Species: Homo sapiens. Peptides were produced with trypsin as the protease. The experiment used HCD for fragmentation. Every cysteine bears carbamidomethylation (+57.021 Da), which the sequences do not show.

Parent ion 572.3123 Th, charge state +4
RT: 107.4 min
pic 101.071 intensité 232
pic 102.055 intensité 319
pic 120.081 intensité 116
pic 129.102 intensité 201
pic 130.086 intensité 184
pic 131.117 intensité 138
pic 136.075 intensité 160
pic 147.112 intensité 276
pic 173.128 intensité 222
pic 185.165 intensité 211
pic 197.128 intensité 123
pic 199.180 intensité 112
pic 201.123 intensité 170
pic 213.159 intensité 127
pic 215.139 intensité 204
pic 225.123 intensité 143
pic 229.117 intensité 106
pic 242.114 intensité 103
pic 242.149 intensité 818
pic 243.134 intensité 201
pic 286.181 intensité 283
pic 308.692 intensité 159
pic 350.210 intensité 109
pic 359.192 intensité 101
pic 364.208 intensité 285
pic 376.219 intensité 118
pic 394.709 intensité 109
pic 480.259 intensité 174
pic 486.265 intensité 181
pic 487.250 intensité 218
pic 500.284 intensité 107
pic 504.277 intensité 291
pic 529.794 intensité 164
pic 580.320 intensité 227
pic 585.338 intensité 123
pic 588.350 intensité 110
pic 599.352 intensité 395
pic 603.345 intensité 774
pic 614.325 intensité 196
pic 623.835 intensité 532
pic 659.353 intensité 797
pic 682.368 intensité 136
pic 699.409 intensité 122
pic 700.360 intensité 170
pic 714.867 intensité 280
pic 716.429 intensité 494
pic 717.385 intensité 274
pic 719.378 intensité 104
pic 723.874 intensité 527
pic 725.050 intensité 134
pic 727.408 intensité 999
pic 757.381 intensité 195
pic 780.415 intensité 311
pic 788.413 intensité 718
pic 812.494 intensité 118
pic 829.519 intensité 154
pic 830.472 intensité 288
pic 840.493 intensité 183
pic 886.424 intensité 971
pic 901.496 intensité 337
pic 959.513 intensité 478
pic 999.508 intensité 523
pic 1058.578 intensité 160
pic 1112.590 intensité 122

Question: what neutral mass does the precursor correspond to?
M = (m/z − 1.00728) × 4 = 2285.220 Da.

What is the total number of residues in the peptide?
Number of residues: 20.

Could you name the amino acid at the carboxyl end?
That is lysine (K).

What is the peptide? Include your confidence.
IERTVQIEASTVEIEERGVK
Estimated confidence: 99%

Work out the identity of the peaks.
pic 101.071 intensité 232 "imm. Q"
pic 102.055 intensité 319 "imm. E"
pic 120.081 intensité 116 "none"
pic 129.102 intensité 201 "y1-H2O"
pic 130.086 intensité 184 "y1-NH3"
pic 131.117 intensité 138 "none"
pic 136.075 intensité 160 "none"
pic 147.112 intensité 276 "y1"
pic 173.128 intensité 222 "internal TV-CO"
pic 185.165 intensité 211 "none"
pic 197.128 intensité 123 "none"
pic 199.180 intensité 112 "none"
pic 201.123 intensité 170 "internal TV"
pic 213.159 intensité 127 "none"
pic 215.139 intensité 204 "a2"
pic 225.123 intensité 143 "b2-H2O"
pic 229.117 intensité 106 "internal VE"
pic 242.114 intensité 103 "none"
pic 242.149 intensité 818 "internal QI"
pic 243.134 intensité 201 "b2"
pic 286.181 intensité 283 "none"
pic 308.692 intensité 159 "none"
pic 350.210 intensité 109 "none"
pic 359.192 intensité 101 "internal ASTV"
pic 364.208 intensité 285 "b6++"
pic 376.219 intensité 118 "none"
pic 394.709 intensité 109 "none"
pic 480.259 intensité 174 "y8++"
pic 486.265 intensité 181 "internal ERTV"
pic 487.250 intensité 218 "none"
pic 500.284 intensité 107 "b4"
pic 504.277 intensité 291 "none"
pic 529.794 intensité 164 "y9++"
pic 580.320 intensité 227 "y10++"
pic 585.338 intensité 123 "none"
pic 588.350 intensité 110 "y5"
pic 599.352 intensité 395 "b5"
pic 603.345 intensité 774 "none"
pic 614.325 intensité 196 "none"
pic 623.835 intensité 532 "y11++"
pic 659.353 intensité 797 "y12++"
pic 682.368 intensité 136 "none"
pic 699.409 intensité 122 "a6"
pic 700.360 intensité 170 "y6-NH3"
pic 714.867 intensité 280 "y13-H2O++"
pic 716.429 intensité 494 "none"
pic 717.385 intensité 274 "y6"
pic 719.378 intensité 104 "none"
pic 723.874 intensité 527 "y13++"
pic 725.050 intensité 134 "y19+++"
pic 727.408 intensité 999 "b6"
pic 757.381 intensité 195 "none"
pic 780.415 intensité 311 "y14++"
pic 788.413 intensité 718 "none"
pic 812.494 intensité 118 "a7"
pic 829.519 intensité 154 "none"
pic 830.472 intensité 288 "y7"
pic 840.493 intensité 183 "b7"
pic 886.424 intensité 971 "none"
pic 901.496 intensité 337 "none"
pic 959.513 intensité 478 "y8"
pic 999.508 intensité 523 "none"
pic 1058.578 intensité 160 "y9"
pic 1112.590 intensité 122 "none"

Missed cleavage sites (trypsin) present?
n = 2; after R3 and R17.

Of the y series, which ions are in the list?
y1, y5, y6, y7, y8, y9, y10, y11, y12, y13, y14 and y19.